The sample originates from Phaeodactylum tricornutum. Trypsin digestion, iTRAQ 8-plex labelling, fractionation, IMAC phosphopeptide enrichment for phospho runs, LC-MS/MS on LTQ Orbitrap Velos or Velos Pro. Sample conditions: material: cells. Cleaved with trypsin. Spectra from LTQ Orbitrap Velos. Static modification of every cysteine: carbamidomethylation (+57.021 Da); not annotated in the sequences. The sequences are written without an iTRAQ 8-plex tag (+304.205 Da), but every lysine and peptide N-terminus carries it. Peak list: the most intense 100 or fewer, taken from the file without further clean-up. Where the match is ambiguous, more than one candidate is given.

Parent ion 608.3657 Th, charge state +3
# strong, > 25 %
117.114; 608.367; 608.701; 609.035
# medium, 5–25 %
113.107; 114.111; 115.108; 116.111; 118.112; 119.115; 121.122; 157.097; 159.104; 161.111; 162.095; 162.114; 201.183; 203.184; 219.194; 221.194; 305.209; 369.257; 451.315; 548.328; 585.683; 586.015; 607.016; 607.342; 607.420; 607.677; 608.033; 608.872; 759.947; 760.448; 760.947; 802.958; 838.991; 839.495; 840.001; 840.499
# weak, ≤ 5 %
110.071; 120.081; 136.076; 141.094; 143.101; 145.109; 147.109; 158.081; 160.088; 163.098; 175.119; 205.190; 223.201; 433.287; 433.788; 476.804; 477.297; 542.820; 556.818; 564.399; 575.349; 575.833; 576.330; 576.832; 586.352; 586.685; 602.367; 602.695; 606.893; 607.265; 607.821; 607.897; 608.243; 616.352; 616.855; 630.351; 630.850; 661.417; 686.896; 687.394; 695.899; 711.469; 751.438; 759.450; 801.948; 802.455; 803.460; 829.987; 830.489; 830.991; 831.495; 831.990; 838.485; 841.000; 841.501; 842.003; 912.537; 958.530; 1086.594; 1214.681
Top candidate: KQSCFLK
Certainty: 0.99
Other possibilities: -
Molecular formula: C61[13C]21H139N20[15N]3O20S | Monoisotopic mass: 1822.0903 Da | Precursor mass error: -8.2 ppm | Matched intensity: 52% | Cleavages seen: 6 of 6 | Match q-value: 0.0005 | Organism: Phaeodactylum tricornutum | Neutral mass: 1822.075 Da
Peak assignments:
451.315: y1+
564.399: y2+
711.469: y3+
958.530: y5+
1086.594: y6+
369.257: b1++
433.287: b2++
476.804: b3++
556.818: b4++
630.351: b5++
686.896: b6++
602.367: prec-H2O+++
602.695: prec-NH3+++
608.367: prec+++
305.209: whole tag
113.107: reporter
114.111: reporter
115.108: reporter
116.111: reporter
117.114: reporter
118.112: reporter
119.115: reporter
121.122: reporter
433.788: b2++ iso1
608.701: prec+++ iso1
609.035: prec+++ iso2
630.850: b5++ iso1
687.394: b6++ iso1